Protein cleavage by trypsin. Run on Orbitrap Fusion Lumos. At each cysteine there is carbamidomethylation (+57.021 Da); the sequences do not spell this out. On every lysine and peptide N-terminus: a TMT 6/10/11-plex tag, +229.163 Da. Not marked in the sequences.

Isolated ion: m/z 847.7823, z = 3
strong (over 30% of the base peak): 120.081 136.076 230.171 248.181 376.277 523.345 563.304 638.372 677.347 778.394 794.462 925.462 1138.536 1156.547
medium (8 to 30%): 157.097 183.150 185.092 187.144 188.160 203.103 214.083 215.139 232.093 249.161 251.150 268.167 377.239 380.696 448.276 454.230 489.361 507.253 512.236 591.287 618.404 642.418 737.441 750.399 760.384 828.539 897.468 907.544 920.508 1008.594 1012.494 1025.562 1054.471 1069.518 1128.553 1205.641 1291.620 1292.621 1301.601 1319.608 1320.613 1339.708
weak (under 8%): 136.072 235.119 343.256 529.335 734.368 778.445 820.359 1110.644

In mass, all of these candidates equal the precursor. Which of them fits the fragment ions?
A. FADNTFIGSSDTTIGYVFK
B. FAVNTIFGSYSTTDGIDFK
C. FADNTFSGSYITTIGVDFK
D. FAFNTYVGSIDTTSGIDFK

C, i.e. FADNTFSGSYITTIGVDFK. How many b and y ions does each candidate match? 8 for A, 7 for B, 17 for C and 5 for D.

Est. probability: 0.99
Peaks accounted for: 376.277 = y(1), 523.345 = y(2), 638.372 = y(3), 737.441 = y(4), 794.462 = y(5), 907.544 = y(6), 1008.594 = y(7), 377.239 = b(1), 448.276 = b(2), 563.304 = b(3), 677.347 = b(4), 778.394 = b(5), 925.462 = b(6), 1012.494 = b(7), 1069.518 = b(8), 1156.547 = b(9), 1319.608 = b(10), 760.384 = b(5)-H2O, 1138.536 = b(9)-H2O, 1301.601 = b(10)-H2O, 750.399 = a(5), 897.468 = a(6), 1128.553 = a(9), 1291.620 = a(10), 157.097 = internal GV, 185.092 = internal TT-H2O, 187.144 = internal IT-CO, 203.103 = internal TT, 214.083 = internal SGS-H2O, 215.139 = internal IT, 232.093 = internal SGS, 120.081 = Imm-F, 136.076 = Imm-Y, 230.171 = tag ion, 1292.621 = a(10) isotope, 1320.613 = b(10) isotope
Looks chimeric with: IWIYDVGELAVPHNDEWTR/3 at m/z 848.11, with 529.335 = b(2), 591.287 = y(4), 642.418 = b(3), 820.359 = y(6), 920.508 = b(5), 1054.471 = y(8), 1205.641 = b(8)